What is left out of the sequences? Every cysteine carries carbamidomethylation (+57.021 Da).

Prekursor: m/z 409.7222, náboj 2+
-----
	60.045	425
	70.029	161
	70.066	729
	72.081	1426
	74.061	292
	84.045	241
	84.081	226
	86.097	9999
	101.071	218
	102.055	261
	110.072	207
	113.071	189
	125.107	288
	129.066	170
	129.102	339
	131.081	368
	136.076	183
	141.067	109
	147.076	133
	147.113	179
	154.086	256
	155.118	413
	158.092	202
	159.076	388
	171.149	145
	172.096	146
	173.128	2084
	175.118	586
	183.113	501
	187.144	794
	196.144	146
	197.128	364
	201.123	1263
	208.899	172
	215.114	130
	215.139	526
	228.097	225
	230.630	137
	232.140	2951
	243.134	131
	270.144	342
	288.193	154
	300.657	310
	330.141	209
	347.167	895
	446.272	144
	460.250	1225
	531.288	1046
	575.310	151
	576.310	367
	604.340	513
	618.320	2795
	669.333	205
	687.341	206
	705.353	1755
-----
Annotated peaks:
mz,ion
60.045,S immonium
86.097,L/I immonium
131.081,int SA-CO
141.067,int SA-H2O
158.092,y1-NH3
159.076,int SA
173.128,a2
175.118,y1
183.113,b2-H2O
201.123,b2
215.114,y2-NH3
230.630,y4(2+)
232.140,y2
270.144,b3-H2O
300.657,y6-H2O(2+)
330.141,y3-NH3
347.167,y3
460.250,y4
531.288,y5
618.320,y6
687.341,y7-H2O
705.353,y7
Possible sequences:
#1 LSSALDGR [high, 99%]
Mods: none
Molecular formula: C33H59N11O13
Monoisotopic mass: 817.4294 Da
Precursor mass error: +0.6 ppm
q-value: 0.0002
Source protein: Anion-transporting ATPase (RAM_45415, A0A9R0UE75)
Precursor neutral mass: 817.430 Da
Order not fixed by the main ion series: none

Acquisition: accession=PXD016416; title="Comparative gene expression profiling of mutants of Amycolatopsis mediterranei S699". Sample species: Amycolatopsis mediterranei S699. Experimental condition: material: cells. The protease used was trypsin. The instrument used was Q Exactive.